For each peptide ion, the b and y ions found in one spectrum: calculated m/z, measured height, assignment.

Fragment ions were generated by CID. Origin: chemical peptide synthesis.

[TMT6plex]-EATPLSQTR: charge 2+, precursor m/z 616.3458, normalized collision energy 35
* 175.119 | 3 y1
* 276.167 | 5 y2
* 351.201 | 1 y6 2+
* 359.213 | 57 b1
* 404.225 | 4 y3
* 430.250 | 45 b2
* 491.257 | 9 y4
* 531.298 | 100 b3
* 604.341 | 3 y5
* 628.350 | 2 b4
* 701.394 | 93 y6
* 741.434 | 68 b5
* 802.442 | 37 y7
* 828.466 | 28 b6
* 873.479 | 88 y8
* 956.525 | 24 b7
* 1057.573 | 22 b8

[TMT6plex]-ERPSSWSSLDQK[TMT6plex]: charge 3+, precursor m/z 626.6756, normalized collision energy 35
* 258.161 | 2 b2 2+
* 310.184 | 3 y3 2+
* 350.203 | 2 b4 2+
* 359.213 | 3 b1
* 376.276 | 15 y1
* 393.719 | 1 b5 2+
* 486.759 | 6 b6 2+
* 504.334 | 42 y2
* 515.314 | 2 b2
* 530.275 | 9 b7 2+
* 546.798 | 2 y7 2+
* 573.791 | 14 b8 2+
* 590.314 | 2 y8 2+
* 612.367 | 3 b3
* 619.361 | 12 y3
* 630.333 | 2 b9 2+
* 682.356 | 1 y10 2+
* 687.846 | 100 b10 2+
* 732.445 | 6 y4
* 751.875 | 7 b11 2+
* 760.407 | 6 y11 2+
* 819.477 | 6 y5
* 906.509 | 3 y6
* 1059.542 | 2 b7
* 1092.589 | 1 y7
* 1146.574 | 2 b8
* 1374.685 | 3 b10

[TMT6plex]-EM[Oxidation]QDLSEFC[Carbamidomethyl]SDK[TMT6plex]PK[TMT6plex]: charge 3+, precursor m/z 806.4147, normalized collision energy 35
* 376.276 | 30 y1
* 415.797 | 100 y3 2+
* 473.328 | 30 y2
* 670.376 | 20 y7 2+
* 749.334 | 20 b4
* 778.413 | 10 y9 2+
* 830.586 | 10 y3
* 834.955 | 60 y10 2+
* 972.958 | 20 b12 2+
* 1587.650 | 20 b11

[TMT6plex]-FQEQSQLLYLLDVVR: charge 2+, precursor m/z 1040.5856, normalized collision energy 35
* 373.256 | 47 y3
* 377.239 | 24 b1
* 488.283 | 16 y4
* 505.297 | 40 b2
* 601.367 | 17 y5
* 634.340 | 54 b3
* 659.890 | 1 y11 2+
* 714.451 | 37 y6
* 762.398 | 52 b4
* 788.441 | 5 y13 2+
* 849.430 | 25 b5
* 877.514 | 65 y7
* 977.489 | 65 b6
* 990.598 | 58 y8
* 1090.573 | 77 b7
* 1103.682 | 40 y9
* 1203.657 | 100 b8
* 1231.741 | 28 y10
* 1318.773 | 74 y11
* 1366.720 | 62 b9
* 1446.832 | 71 y12
* 1479.804 | 41 b10
* 1575.874 | 49 y13
* 1592.889 | 21 b11
* 1703.933 | 42 y14
* 1707.916 | 82 b12
* 1806.984 | 10 b13
* 1906.052 | 23 b14

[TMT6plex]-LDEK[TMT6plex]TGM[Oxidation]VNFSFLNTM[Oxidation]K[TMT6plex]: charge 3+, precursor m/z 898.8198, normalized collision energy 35
* 376.276 | 20 y1
* 458.281 | 40 b2
* 624.359 | 20 y3
* 625.347 | 20 b7 2+
* 674.881 | 40 b8 2+
* 731.902 | 40 b9 2+
* 738.402 | 40 y4
* 805.437 | 60 b10 2+
* 848.953 | 80 b11 2+
* 851.486 | 40 y5
* 922.487 | 20 b12 2+
* 979.029 | 100 b13 2+
* 998.554 | 20 y6
* 1036.050 | 20 b14 2+
* 1054.568 | 20 y14 2+
* 1085.586 | 40 y7
* 1086.574 | 60 b15 2+
* 1119.089 | 40 y15 2+
* 1232.655 | 20 y8

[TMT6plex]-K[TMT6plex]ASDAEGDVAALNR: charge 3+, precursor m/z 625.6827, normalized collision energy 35
* 294.218 | 3 b1 2+
* 329.736 | 4 b2 2+
* 373.252 | 5 b3 2+
* 402.246 | 3 y3
* 430.766 | 100 b4 2+
* 466.284 | 9 b5 2+
* 473.283 | 5 y4
* 530.806 | 34 b6 2+
* 544.320 | 12 y5
* 559.316 | 8 b7 2+
* 587.428 | 1 b1
* 609.291 | 4 y12 2+
* 616.830 | 65 b8 2+
* 643.389 | 35 y6
* 644.810 | 14 y13 2+
* 666.364 | 25 b9 2+
* 701.883 | 34 b10 2+
* 737.401 | 35 b11 2+
* 758.416 | 3 y7
* 793.943 | 3 b12 2+
* 815.437 | 19 y8
* 850.965 | 15 b13 2+
* 860.524 | 45 b4
* 931.561 | 1 b5
* 944.480 | 5 y9
* 1015.517 | 34 y10
* 1130.544 | 2 y11
* 1217.576 | 2 y12
* 1288.613 | 1 y13

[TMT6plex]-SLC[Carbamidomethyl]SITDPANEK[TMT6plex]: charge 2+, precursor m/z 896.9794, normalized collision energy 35
* 317.202 | 2 b1
* 376.276 | 6 y1
* 430.286 | 3 b2
* 505.318 | 3 y2
* 590.317 | 5 b3
* 619.361 | 3 y3
* 677.349 | 6 b4
* 690.398 | 1 y4
* 787.451 | 100 y5
* 790.433 | 11 b5
* 1003.526 | 10 y7
* 1006.508 | 93 b7
* 1116.610 | 3 y8
* 1174.598 | 2 b9
* 1203.642 | 4 y9
* 1288.641 | 2 b10
* 1363.672 | 4 y10
* 1417.683 | 4 b11
* 1476.757 | 1 y11

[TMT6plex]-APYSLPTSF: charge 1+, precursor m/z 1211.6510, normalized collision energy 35
* 398.260 | 1 b2
* 451.219 | 11 y4
* 561.323 | 14 b3
* 564.303 | 2 y5
* 648.355 | 52 b4
* 761.440 | 100 b5
* 858.492 | 2 b6
* 911.451 | 34 y8
* 959.540 | 11 b7
* 1046.572 | 20 b8

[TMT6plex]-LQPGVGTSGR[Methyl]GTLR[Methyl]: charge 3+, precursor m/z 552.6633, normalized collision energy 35
* 189.135 | 16 y1
* 230.648 | 25 y4 2+
* 302.219 | 3 y2
* 315.706 | 11 y5 2+
* 343.254 | 27 b1
* 344.217 | 7 y6 2+
* 387.733 | 6 y7 2+
* 403.266 | 4 y3
* 438.257 | 5 y8 2+
* 460.288 | 33 y4
* 466.767 | 8 y9 2+
* 471.313 | 74 b2
* 516.301 | 5 y10 2+
* 544.812 | 4 y11 2+
* 568.366 | 3 b3
* 593.339 | 100 y12 2+
* 598.851 | 7 b10 2+
* 625.387 | 43 b4
* 627.362 | 6 b11 2+
* 657.368 | 51 y13 2+
* 677.886 | 30 b12 2+
* 687.426 | 4 y6
* 724.456 | 26 b5
* 734.428 | 83 b13 2+
* 781.477 | 15 b6
* 882.525 | 6 b7
* 932.527 | 1 y9
* 969.557 | 4 b8
* 1026.578 | 4 b9